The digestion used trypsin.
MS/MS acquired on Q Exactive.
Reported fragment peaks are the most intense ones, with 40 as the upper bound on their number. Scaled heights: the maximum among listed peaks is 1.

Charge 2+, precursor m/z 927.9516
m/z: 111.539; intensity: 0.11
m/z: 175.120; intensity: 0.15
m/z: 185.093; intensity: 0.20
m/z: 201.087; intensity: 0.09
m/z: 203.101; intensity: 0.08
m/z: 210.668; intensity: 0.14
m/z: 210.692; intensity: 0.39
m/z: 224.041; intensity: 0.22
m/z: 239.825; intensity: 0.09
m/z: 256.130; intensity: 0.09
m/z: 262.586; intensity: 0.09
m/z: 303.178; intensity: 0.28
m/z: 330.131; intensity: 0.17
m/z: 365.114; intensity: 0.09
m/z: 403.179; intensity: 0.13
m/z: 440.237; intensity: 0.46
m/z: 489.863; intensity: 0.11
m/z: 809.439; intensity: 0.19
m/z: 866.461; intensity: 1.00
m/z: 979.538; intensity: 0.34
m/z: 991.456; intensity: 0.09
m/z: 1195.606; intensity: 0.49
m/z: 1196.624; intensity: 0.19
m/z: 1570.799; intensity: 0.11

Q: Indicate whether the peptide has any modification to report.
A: No reportable modification.

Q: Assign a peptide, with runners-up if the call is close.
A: TTAEEQSEIGGVNVHQR - very high, 99%

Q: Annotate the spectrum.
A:
175.120	y1+
303.178	y2+
440.237	y3+
809.439	y7+
866.461	y8+
979.538	y9+
1195.606	y11+
203.101	b2+
403.179	b4+
185.093	b2-H2O+
256.130	b3-H2O+
201.087	AE internal
330.131	AEE internal